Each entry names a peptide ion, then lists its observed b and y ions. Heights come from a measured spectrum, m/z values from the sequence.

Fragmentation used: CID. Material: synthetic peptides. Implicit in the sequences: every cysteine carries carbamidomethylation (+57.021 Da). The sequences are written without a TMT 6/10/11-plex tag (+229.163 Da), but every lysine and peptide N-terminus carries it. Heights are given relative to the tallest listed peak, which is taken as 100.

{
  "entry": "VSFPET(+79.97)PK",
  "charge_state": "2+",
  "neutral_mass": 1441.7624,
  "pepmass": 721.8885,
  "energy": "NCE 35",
  "ions": [[329.24, 4, "b1"], [376.28, 6, "y1"], [416.27, 3, "b2"], [473.33, 100, "y2"], [557.77, 2, "y7++"], [563.34, 14, "b3"], [654.34, 2, "y3"], [660.39, 3, "b4"], [783.39, 4, "y4"], [789.43, 5, "b5"], [880.44, 5, "y5"], [970.45, 2, "b6"], [1114.54, 2, "y7"]]
}

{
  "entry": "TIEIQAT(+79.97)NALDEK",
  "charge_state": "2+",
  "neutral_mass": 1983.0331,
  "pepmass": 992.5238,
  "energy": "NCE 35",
  "ions": [[331.22, 11, "b1"], [376.28, 48, "y1"], [444.30, 11, "b2"], [459.76, 4, "y6++"], [505.32, 76, "y2"], [573.34, 51, "b3"], [585.78, 5, "y8++"], [620.35, 22, "y3"], [649.81, 2, "y9++"], [686.43, 42, "b4"], [706.36, 7, "y10++"], [733.43, 34, "y4"], [770.88, 8, "y11++"], [804.47, 95, "y5"], [814.49, 100, "b5"], [827.42, 10, "y12++"], [885.52, 41, "b6"], [918.51, 80, "y6"], [1066.54, 5, "b7"], [1099.52, 8, "y7"], [1170.56, 9, "y8"], [1180.58, 8, "b8"], [1251.62, 6, "b9"], [1298.62, 5, "y9"], [1364.70, 11, "b10"], [1411.70, 15, "y10"], [1479.73, 23, "b11"], [1540.75, 2, "y11"], [1608.77, 17, "b12"], [1653.83, 7, "y12"]]
}

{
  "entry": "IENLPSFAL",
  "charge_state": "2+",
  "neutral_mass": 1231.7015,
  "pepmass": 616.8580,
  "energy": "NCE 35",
  "ions": [[203.14, 11, "y2"], [534.29, 67, "y5"], [699.42, 100, "b4"], [883.51, 11, "b6"], [1030.58, 39, "b7"], [1101.61, 6, "b8"]]
}

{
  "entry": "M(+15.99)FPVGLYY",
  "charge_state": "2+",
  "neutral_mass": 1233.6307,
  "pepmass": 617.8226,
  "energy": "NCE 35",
  "ions": [[182.08, 1, "y1"], [345.14, 51, "y2"], [377.21, 1, "b1"], [458.23, 3, "y3"], [515.25, 5, "y4"], [524.27, 8, "b2"], [711.37, 5, "y6"], [720.40, 6, "b4"], [777.42, 5, "b5"], [890.50, 100, "b6"], [1053.56, 6, "b7"]]
}

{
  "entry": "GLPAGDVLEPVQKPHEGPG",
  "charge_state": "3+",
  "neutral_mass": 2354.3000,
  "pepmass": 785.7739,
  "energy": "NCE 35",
  "ions": [[230.11, 2, "y3"], [287.19, 2, "b1"], [359.16, 2, "y4"], [400.28, 9, "b2"], [475.77, 2, "y7++"], [496.22, 2, "y5"], [539.80, 4, "y8++"], [568.37, 3, "b4"], [593.27, 29, "y6"], [625.39, 2, "b5"], [637.86, 33, "y10++"], [702.38, 5, "y11++"], [740.41, 35, "b6"], [758.92, 2, "y12++"], [808.45, 11, "y13++"], [839.48, 24, "b7"], [882.03, 100, "b13++"], [930.55, 2, "b14++"], [950.53, 7, "y7"], [952.57, 12, "b8"], [978.52, 10, "y17++"], [999.08, 10, "b15++"], [1063.60, 4, "b16++"], [1078.58, 4, "y8"], [1081.61, 39, "b9"], [1092.11, 2, "b17++"], [1177.65, 2, "y9"], [1178.66, 1, "b10"], [1274.71, 18, "y10"], [1277.73, 3, "b11"], [1403.75, 2, "y11"], [1405.79, 2, "b12"]]
}

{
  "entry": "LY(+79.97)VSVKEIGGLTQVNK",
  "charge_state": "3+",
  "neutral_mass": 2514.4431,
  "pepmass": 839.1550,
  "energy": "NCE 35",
  "ions": [[343.25, 30, "b1"], [359.23, 7, "y4++"], [376.28, 48, "y1"], [466.29, 1, "y6++"], [490.32, 45, "y2"], [494.80, 3, "y7++"], [523.31, 6, "y8++"], [579.86, 2, "y9++"], [586.28, 14, "b2"], [589.39, 29, "y3"], [614.86, 34, "b6++"], [644.38, 6, "y10++"], [679.38, 83, "b7++"], [685.35, 13, "b3"], [717.45, 28, "y4"], [735.92, 93, "b8++"], [764.43, 49, "b9++"], [772.38, 9, "b4"], [792.94, 43, "b10++"], [818.49, 100, "y5"], [823.01, 41, "y11++"], [849.49, 27, "b11++"], [871.45, 2, "b5"], [872.54, 12, "y12++"], [900.01, 11, "b12++"], [916.06, 18, "y13++"], [931.58, 15, "y6"], [964.04, 17, "b13++"], [965.59, 15, "y14++"], [988.60, 18, "y7"], [1013.57, 37, "b14++"], [1045.62, 66, "y8"], [1070.59, 17, "b15++"], [1087.11, 19, "y15++"], [1158.70, 22, "y9"], [1228.71, 1, "b6"], [1287.75, 14, "y10"], [1357.75, 2, "b7"], [1470.84, 5, "b8"], [1527.86, 2, "b9"], [1697.96, 2, "b11"]]
}

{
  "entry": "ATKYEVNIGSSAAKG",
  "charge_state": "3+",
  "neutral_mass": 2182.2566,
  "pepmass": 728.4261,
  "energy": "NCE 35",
  "ions": [[301.21, 4, "b1"], [380.26, 2, "b3++"], [402.26, 2, "b2"], [433.30, 9, "y2"], [460.27, 1, "y8++"], [461.79, 3, "b4++"], [504.33, 17, "y3"], [526.31, 28, "b5++"], [566.83, 1, "y10++"], [575.37, 23, "y4"], [631.35, 2, "y11++"], [632.87, 100, "b7++"], [662.40, 16, "y5"], [689.41, 38, "b8++"], [712.88, 4, "y12++"], [717.92, 13, "b9++"], [749.44, 13, "y6"], [759.51, 1, "b3"], [761.44, 17, "b10++"], [804.95, 13, "b11++"], [806.46, 53, "y7"], [840.47, 13, "b12++"], [875.99, 11, "b13++"], [891.51, 4, "y13++"], [919.54, 12, "y8"], [922.58, 2, "b4"], [942.04, 9, "y14++"], [1033.58, 9, "y9"], [1051.62, 2, "b5"], [1054.62, 1, "b14++"], [1132.65, 7, "y10"], [1150.69, 3, "b6"], [1261.69, 1, "y11"], [1264.73, 2, "b7"], [1377.81, 1, "b8"]]
}